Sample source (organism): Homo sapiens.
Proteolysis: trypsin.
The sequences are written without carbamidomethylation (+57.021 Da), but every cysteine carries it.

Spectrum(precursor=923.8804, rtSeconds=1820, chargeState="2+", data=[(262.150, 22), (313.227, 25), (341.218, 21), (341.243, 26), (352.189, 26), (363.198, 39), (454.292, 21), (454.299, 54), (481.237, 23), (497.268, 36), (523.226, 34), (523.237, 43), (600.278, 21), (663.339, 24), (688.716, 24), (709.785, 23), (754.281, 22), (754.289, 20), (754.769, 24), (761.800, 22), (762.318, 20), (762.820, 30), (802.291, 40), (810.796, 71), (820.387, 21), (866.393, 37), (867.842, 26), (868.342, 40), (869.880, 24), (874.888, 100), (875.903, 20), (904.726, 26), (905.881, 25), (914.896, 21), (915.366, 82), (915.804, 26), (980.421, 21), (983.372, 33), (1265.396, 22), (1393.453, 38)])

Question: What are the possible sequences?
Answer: LLNLQDS(ph)DSEECTSR - 0.99

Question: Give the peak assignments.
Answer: 874.888 = prec-H3PO4++, 915.366 = prec-NH3++, 810.796 = y13++, 454.299 = b4, 868.342 = y7, 363.198 = y3, 1393.453 = y11, 523.226 = y4, 983.372 = y8, 313.227 = a3, 688.716 = y11-NH3++, 262.150 = y2, 761.800 = y13-H3PO4++, 1265.396 = y10, 341.218 = b3

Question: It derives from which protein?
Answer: Enhancer of polycomb homolog 2 (EPC2, Q52LR7), residues 532 to 546.

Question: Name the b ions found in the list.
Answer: b3 and b4.